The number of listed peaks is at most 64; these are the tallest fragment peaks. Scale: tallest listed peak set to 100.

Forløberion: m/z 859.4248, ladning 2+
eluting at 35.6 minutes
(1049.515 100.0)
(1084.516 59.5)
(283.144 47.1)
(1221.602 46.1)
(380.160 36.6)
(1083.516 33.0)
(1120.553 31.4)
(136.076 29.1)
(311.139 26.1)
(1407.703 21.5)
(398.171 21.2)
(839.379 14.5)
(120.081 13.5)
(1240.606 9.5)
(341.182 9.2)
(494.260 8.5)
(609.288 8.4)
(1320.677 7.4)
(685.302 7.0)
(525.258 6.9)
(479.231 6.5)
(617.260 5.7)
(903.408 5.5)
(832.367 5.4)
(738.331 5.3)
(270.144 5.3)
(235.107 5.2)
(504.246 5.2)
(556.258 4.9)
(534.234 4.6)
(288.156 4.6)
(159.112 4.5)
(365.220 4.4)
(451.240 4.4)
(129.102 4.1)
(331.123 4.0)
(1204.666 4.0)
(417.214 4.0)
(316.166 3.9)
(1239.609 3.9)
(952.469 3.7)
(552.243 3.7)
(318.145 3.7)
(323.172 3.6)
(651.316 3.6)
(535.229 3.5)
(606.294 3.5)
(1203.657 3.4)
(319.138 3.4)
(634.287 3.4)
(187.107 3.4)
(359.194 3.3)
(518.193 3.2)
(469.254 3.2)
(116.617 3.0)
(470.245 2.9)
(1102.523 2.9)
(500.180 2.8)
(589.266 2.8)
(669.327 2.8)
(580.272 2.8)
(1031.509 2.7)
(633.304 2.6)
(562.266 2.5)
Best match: YFSVTAPITEDEFAK [firm, 99%]
Mods: none
Mass error: +6.0 ppm
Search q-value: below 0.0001
Source protein: Protein translocase subunit SecA (secA, F0RFD6)
Observed mass: 1716.835 Da
Order not shown by the fragments: Y1-F2, F13-K15
Explained peaks: 120.081 -> F immonium; 129.102 -> y1-H2O; 136.076 -> Y immonium; 159.112 -> internal SV-CO; 187.107 -> internal SV; 235.107 -> internal FS; 270.144 -> internal TAP; 283.144 -> a2; 288.156 -> internal SVT; 311.139 -> b2; 359.194 -> internal SVTA; 365.220 -> y3; 380.160 -> b3-H2O; 398.171 -> b3; 479.231 -> b4-H2O; 494.260 -> y4; 525.258 -> y9++; 556.258 -> internal PITED; 580.272 -> b5-H2O; 609.288 -> y5; 651.316 -> b6-H2O; 669.327 -> b6; 685.302 -> internal PITEDE; 738.331 -> y6; 839.379 -> y7; 952.469 -> y8; 1031.509 -> y9-H2O; 1049.515 -> y9; 1120.553 -> y10; 1221.602 -> y11; 1320.677 -> y12; 1407.703 -> y13

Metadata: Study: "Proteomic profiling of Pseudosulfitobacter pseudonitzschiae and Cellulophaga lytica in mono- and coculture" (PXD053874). Species listed for the study: Cellulophaga lytica and Pseudosulfitobacter pseudonitzschiae. The protein sample was treated with trypsin for digestion. MS/MS on Orbitrap Exploris 480, fragmentation by HCD.